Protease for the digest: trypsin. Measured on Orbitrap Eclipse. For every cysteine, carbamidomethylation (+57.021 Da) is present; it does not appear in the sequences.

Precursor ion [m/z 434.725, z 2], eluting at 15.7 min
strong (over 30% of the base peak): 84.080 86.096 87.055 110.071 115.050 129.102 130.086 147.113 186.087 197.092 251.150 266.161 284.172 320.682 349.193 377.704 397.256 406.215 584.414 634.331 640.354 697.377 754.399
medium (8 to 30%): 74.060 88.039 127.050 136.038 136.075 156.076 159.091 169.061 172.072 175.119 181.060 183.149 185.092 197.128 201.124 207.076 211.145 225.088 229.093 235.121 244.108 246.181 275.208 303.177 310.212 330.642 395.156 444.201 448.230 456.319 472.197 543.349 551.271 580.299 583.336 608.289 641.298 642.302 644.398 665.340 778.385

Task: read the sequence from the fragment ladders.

The neutral mass calculated from the precursor m/z 434.725 and charge 2+ is 867.435 Da.

y ladder from the C-terminus, baseline water + proton = 19.018:
y1 147.113: +128.095 = K
y2 284.172: +137.059 = H
y3 397.256: +113.084 = L/I
y4 583.336: +186.080 = W
y5 640.354: +57.018 = G
y6 697.377: +57.023 = G
y7 754.399: +57.022 = G
MH+ - last y ion: 114.04 = maybe N, or G + G

With a proton (1.007) as the starting point, the b ladder from the N-terminus reads:
b(n) 115.050: +114.043 = maybe N, or G + G
b(n) 172.072: +57.022 = G
b(n) 229.093: +57.021 = G
b(n) 472.197: +243.104 = a gap consistent with D + K, or D + Q, or E + N, or G + W
Between the last b ion and the whole peptide (MH+ - H2O): 378.24 = residues not identified by this step

These steps get as far as <gap 114.043>GGGWLHK, leaving the gaps open. Leu and Ile weigh the same, so both are written L.

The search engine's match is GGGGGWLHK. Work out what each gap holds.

Gap 114.043 -> GG (114.043)
Whole peptide: calculated 867.435 Da, measured 867.435.

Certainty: secure, 99%
Annotation: 377.704 (y7++) | 284.172 (y2+) | 147.113 (y1+) | 115.050 (b2+) | 129.102 (y1-H2O+) | 110.071 (H immonium) | 406.215 (y8++) | 84.080 (K-NH3 immonium) | 349.193 (y6++) | 87.055 (a2+) | 130.086 (y1-NH3+) | 754.399 (y7+) | 397.256 (y3+) | 86.096 (L/I immonium) | 266.161 (y2-H2O+) | 697.377 (y6+) | 640.354 (y5+) | 320.682 (y5++) | 251.150 (int(LH)) | 172.072 (b3+) | 159.091 (W immonium) | 583.336 (y4+) | 229.093 (b4+) | 444.201 (a6+) | 244.108 (int(GW)) | 472.197 (b6+)